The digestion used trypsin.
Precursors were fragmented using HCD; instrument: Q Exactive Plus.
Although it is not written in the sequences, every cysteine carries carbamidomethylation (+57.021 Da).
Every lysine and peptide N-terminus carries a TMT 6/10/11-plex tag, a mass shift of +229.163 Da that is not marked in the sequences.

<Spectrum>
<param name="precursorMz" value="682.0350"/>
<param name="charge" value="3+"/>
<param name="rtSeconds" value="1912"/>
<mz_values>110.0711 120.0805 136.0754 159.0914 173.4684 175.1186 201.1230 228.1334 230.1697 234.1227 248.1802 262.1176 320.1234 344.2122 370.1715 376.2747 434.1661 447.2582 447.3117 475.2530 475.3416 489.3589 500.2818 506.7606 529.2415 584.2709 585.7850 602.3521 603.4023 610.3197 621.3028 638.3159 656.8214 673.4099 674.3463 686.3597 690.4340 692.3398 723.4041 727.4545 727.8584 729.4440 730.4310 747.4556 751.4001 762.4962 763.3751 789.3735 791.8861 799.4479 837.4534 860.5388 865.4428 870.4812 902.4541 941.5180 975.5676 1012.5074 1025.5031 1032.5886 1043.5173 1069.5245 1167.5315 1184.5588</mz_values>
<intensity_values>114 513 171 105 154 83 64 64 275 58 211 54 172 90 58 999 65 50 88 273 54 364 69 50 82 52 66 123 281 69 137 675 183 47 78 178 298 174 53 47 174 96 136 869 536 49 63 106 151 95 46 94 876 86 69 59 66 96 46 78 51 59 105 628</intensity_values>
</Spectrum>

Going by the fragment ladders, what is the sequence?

At charge 3+, a precursor m/z of 682.0350 gives a neutral mass of 2043.083 Da.

y series, C-terminal residue first, counted from water plus a proton (19.018):
y1 376.2747: +357.2569 = K(+229.16)
y2 489.3589: +113.0842 = L/I
y3 603.4023: +114.0434 = N
y4 690.4340: +87.0317 = S
y5 747.4556: +57.0216 = G
y6 860.5388: +113.0832 = L/I
y7 975.5676: +115.0288 = D
y8 1032.5886: +57.0210 = G
Mass difference, last y ion to MH+: 1011.50 = a gap that this step does not resolve

The b series goes from the N-terminus, and its starting value is a proton (1.007):
b1 344.2122: +343.2049 = N with the terminal +229.16
b2 475.2530: +131.0408 = M
b3 638.3159: +163.0629 = Y
b4 751.4001: +113.0842 = L/I
b5 865.4428: +114.0427 = N
b6 1012.5074: +147.0646 = F
b7 1069.5245: +57.0171 = G
b8 1184.5588: +115.0343 = D

The sequence assigned to this spectrum is NMYLNFGDLGSNIK, and its computed mass is 2043.086 Da. The masses do not tell L from I, so that choice is not read from the ladders.

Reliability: firm, 99%
Assigned peaks:
y1 376.2747
b5 865.4428
y5 747.4556
b3 638.3159
b8 1184.5588
b4 751.4001
imm F 120.0805
y2 489.3589
y4 690.4340
y3 603.4023
cleaved tag 230.1697
b2 475.2530
int(FGD) 320.1234
imm Y 136.0754
y5-NH3 730.4310
b8-NH3 1167.5315
y5-H2O 729.4440
b6 1012.5074
y6 860.5388
b1 344.2122
y8 1032.5886
a3 610.3197
y7 975.5676
int(NFGD) 434.1661
int(LN) 228.1334
b7 1069.5245
int(NF-CO) 234.1227
int(NF) 262.1176
a4 723.4041
a2 447.2582
y4-NH3 673.4099
a5 837.4534